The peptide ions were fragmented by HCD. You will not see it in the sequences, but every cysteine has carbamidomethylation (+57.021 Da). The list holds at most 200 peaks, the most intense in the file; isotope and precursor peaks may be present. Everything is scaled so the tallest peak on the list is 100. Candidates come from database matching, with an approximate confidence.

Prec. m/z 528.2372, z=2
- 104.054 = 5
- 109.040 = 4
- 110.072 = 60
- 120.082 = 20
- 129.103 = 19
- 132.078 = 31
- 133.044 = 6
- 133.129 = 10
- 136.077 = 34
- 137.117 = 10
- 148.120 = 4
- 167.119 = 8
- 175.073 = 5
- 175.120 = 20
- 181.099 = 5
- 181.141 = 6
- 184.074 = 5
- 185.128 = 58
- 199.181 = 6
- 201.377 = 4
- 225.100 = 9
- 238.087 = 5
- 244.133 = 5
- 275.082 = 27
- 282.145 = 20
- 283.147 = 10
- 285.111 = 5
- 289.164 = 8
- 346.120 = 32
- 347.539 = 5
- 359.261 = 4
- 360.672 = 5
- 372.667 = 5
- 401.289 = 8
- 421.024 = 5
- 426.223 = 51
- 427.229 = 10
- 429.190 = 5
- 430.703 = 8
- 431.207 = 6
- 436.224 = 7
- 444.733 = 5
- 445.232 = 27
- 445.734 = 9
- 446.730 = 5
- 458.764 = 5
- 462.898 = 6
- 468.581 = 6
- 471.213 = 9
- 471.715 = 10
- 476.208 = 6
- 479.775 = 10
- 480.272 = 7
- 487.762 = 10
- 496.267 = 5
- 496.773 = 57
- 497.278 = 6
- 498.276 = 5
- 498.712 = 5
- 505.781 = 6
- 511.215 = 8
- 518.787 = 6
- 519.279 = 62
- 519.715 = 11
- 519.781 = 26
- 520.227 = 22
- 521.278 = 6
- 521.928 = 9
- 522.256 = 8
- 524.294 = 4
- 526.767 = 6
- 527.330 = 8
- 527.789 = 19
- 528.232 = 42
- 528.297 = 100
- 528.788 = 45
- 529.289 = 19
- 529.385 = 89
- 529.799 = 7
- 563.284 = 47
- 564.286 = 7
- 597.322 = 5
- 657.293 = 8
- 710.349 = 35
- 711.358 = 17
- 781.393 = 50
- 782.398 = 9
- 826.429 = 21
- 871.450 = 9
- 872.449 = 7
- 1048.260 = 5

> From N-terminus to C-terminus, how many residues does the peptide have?
A total of 8 residues.

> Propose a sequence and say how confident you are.
NCAFHHNR
Chance of being right: 0.99
Other contenders: none close

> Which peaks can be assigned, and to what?
* 175.120 = y1 +R
* 289.164 = y2 +N
* 426.223 = y3 +H
* 563.284 = y4 +H
* 282.145 = y4++
* 710.349 = y5 +F
* 781.393 = y6 +A
* 471.213 = y7++ +C
* 275.082 = b2 +NC
* 346.120 = b3 +A
* 110.072 = imm H
* 120.082 = imm F
* 133.044 = imm C(cam)
* 427.229 = y3 iso1
* 471.715 = y7++ iso1
* 564.286 = y4 iso1
* 711.358 = y5 iso1
* 782.398 = y6 iso1

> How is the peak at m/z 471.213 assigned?
The peak at m/z 471.213 comes from y7++, that is, the last 7 residues (CAFHHNR), charge 2+.

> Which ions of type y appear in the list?
y1, y2, y3, y4, y5, y6 and y7.

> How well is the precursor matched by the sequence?
Against the calculated m/z of 528.2330, the error is +7.9 ppm.